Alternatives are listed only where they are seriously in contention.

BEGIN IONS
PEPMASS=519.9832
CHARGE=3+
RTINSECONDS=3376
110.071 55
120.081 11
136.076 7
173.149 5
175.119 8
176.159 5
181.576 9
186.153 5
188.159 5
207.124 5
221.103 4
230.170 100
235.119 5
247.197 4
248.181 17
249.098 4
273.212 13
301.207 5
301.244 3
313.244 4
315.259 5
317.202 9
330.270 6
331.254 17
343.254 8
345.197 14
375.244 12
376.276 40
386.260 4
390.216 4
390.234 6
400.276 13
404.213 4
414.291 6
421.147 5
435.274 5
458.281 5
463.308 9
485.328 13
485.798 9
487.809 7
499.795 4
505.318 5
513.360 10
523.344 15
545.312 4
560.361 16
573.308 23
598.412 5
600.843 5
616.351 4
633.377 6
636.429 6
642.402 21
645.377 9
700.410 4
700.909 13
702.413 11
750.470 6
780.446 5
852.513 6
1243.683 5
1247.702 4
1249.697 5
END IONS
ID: (tmt)-LAALRDEPSK(tmt)
How sure: near certain, 99%
Also possible: none found
Monoisotopic mass: 1556.9292 Da; Share of listed intensity explained: 33%; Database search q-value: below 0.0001; From protein: Liprin-alpha 1 (Ppfia1, B8QI33); Observed mass: 1556.928 Da; Order taken from the database: R5-D6
Fragment matches:
230.170  whole tag
315.259  a1+
343.254  b1+
376.276  y1+
414.291  b2+
435.274  b6++
463.308  y2+
485.328  b3+
499.795  b7++
560.361  y3+
598.412  b4+
852.513  b6-NH3+

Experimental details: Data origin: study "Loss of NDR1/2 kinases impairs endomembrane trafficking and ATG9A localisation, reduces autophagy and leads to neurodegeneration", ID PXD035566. The sample analysed here came from Mus musculus. The sample: strain: C57BL/6J background; material: hippocampus; time: postnatal day 20; extract: total proteome (phospho-enrichment flow-through), high-pH reversed-phase fraction; tmt mix: 5 control and 5 Ndr1/2 double knockout hippocampi; fraction: high-pH fraction 4. Protein digestion was performed with trypsin. How were the spectra acquired? On Orbitrap Eclipse, using HCD.